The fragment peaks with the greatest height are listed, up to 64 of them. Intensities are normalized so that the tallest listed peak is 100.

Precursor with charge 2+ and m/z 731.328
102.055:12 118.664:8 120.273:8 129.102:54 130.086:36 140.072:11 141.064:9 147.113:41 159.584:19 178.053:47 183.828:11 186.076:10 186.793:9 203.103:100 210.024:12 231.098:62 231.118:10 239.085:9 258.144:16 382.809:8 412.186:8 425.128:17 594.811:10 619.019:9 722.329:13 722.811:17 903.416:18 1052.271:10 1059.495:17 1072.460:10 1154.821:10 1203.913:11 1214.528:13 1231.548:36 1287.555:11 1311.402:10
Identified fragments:
102.055	immonium E
129.102	y1-H2O
130.086	y1-NH3
147.113	y1
203.103	a2
231.098	b2
412.186	y3
722.329	precursor-H2O²⁺
722.811	precursor-NH3²⁺
903.416	y7
1059.495	y9
1214.528	y11-NH3
1231.548	y11
Best candidate: TEGDGVYTLNNEK, carrying a sodium ion in place of a proton (+21.982 Da) at an undetermined site (uncertain, 40%); anything else (uncertain, 60%)
Precursor neutral mass: 1460.641 Da

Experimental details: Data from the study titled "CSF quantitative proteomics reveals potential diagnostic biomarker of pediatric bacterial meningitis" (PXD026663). Biological source: Homo sapiens. Conditions of this sample: material: cerebrospinal fluid. Enzyme used for proteolysis: trypsin. The instrument in this experiment was Q Exactive. Charge deconvolution was applied to those fragments whose charge was readable.